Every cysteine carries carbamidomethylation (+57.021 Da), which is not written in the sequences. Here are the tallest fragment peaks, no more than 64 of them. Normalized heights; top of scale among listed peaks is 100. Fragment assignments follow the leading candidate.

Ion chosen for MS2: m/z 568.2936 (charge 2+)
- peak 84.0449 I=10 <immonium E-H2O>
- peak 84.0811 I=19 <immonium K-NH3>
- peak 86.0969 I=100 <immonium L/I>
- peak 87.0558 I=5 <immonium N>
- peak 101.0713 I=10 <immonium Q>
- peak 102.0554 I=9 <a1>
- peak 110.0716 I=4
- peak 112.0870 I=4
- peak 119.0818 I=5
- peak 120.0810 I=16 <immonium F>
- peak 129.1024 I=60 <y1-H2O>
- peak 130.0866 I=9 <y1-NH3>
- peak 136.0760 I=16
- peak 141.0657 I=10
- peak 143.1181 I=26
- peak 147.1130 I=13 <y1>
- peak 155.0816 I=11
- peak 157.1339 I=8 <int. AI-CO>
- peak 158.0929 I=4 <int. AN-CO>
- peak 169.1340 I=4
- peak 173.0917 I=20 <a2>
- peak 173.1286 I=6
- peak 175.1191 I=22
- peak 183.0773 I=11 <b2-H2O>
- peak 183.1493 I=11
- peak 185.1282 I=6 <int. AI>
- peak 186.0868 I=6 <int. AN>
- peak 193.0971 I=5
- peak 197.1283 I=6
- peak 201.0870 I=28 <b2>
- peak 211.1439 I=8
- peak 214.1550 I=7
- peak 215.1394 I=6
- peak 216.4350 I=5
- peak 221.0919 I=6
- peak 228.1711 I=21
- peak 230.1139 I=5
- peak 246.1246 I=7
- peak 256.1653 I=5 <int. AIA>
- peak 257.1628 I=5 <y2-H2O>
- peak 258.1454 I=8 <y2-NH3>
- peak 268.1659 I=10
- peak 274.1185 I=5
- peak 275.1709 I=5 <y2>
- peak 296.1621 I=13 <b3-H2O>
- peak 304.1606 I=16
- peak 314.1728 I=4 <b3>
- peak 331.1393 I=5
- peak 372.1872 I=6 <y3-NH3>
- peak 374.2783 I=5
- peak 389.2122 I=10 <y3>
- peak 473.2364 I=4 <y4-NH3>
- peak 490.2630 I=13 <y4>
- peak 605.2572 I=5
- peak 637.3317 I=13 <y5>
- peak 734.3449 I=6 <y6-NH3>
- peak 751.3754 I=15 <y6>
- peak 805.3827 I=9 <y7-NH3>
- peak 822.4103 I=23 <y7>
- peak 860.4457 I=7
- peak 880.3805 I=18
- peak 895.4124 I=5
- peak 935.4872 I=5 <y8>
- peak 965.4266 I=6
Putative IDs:
1) EAIANFTNQK: almost certain, 99%
Elemental formula: C49H78N14O17 | Mass error: +5.0 ppm | Backbone bonds with an ion: 8 of 9 | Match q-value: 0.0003 | Source protein: BMP-2-inducible protein kinase (BMP2K, Q9NSY1) | Location: 604-613 | Residues whose order the peaks leave open: E1-A2

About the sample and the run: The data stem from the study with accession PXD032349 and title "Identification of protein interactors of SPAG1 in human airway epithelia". The sample derives from Homo sapiens. The enzyme used for digestion was trypsin. Data were collected with HCD fragmentation on Q Exactive HF.